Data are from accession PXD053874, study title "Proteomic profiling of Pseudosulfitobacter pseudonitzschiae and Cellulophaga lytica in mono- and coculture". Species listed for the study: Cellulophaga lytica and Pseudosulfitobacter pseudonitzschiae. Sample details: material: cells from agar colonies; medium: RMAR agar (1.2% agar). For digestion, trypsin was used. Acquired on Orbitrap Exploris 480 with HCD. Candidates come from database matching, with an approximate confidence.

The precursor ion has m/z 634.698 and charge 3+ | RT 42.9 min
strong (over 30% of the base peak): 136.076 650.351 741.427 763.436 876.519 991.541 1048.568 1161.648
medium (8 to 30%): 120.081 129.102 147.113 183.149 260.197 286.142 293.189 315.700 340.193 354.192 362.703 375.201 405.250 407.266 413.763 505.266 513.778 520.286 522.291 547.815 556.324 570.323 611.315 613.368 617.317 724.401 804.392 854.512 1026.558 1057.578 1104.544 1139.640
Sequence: KKENLQLGDLLQDFIK
Match probability: 0.99
Modifications: none
Elemental formula: C86H144N22O26
Explained intensity: 71%
Source protein: RNA-binding protein (Celly_0263, F0RH60)
Taxon: Cellulophaga lytica
Order not shown by the fragments: E3-L5
Fragment assignments:
m/z 1048.568: y9
m/z 763.436: y6
m/z 650.351: y5
m/z 1161.648: y10
m/z 991.541: y8
m/z 741.427: b6
m/z 876.519: y7
m/z 513.778: b9²⁺
m/z 147.113: y1
m/z 522.291: y4
m/z 129.102: b2²⁺
m/z 362.703: b6-NH3²⁺
m/z 613.368: b5
m/z 505.266: y4-NH3
m/z 724.401: b6-NH3
m/z 1026.558: b9
m/z 570.323: b10²⁺
m/z 120.081: immonium F
m/z 407.266: y3
m/z 854.512: b7
m/z 286.142: int. LGD
m/z 260.197: y2
m/z 1139.640: b10